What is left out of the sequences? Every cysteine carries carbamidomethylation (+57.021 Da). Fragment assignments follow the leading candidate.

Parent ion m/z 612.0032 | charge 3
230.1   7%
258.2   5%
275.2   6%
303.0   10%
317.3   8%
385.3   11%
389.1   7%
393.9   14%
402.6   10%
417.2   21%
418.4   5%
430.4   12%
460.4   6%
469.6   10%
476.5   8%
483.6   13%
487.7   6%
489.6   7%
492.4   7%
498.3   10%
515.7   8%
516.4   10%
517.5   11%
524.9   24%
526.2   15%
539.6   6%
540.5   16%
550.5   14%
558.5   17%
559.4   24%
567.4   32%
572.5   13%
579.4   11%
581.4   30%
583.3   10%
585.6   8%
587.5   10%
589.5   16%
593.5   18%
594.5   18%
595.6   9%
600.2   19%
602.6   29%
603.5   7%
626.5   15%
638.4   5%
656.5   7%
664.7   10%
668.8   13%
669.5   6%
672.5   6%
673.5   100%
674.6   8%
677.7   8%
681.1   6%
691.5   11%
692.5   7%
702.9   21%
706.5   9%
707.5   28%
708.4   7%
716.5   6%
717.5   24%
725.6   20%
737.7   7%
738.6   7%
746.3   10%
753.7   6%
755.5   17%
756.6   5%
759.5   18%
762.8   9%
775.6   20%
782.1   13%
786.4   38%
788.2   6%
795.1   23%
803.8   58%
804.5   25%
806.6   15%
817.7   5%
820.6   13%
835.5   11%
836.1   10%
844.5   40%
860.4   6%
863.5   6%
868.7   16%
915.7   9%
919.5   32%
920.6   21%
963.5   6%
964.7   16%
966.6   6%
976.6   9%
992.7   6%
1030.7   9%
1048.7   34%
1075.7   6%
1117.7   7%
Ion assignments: 317.3 y3 | 430.4 y4 | 460.4 b8²⁺ | 476.5 b4 | 524.9 b9²⁺ | 559.4 y5 or y10²⁺ | 581.4 b10²⁺ | 638.4 b11²⁺ | 656.5 y6-NH3 | 673.5 y6 | 674.6 y6 13C | 702.9 b12²⁺ | 717.5 b6 | 753.7 y13²⁺ | 759.5 b13²⁺ | 786.4 y7 | 795.1 b14²⁺ | 804.5 b7 | 844.5 b15²⁺ | 915.7 y8 | 919.5 b8 | 920.6 b8 13C | 1030.7 y9 | 1048.7 b9 | 1117.7 y10
Plausible peptides:
1) KSIFQISDEINELAVK (99%)
Elemental formula: C82H136N20O27 | Cleavages seen: 12 of 15 | Source protein: Dihydrolipoyllysine-residue acetyltransferase component of pyruvate dehydrogenase complex (pdhC, Q59821) | Residues: 315-330 | Protein's organism: Staphylococcus aureus

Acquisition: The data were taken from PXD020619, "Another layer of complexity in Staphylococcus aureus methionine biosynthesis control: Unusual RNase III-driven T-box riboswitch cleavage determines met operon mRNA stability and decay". Species of origin: Staphylococcus aureus subsp. aureus str. Newman. The digestion used trypsin. Fragmentation type: CID. Fragment tolerance: 0.5 m/z.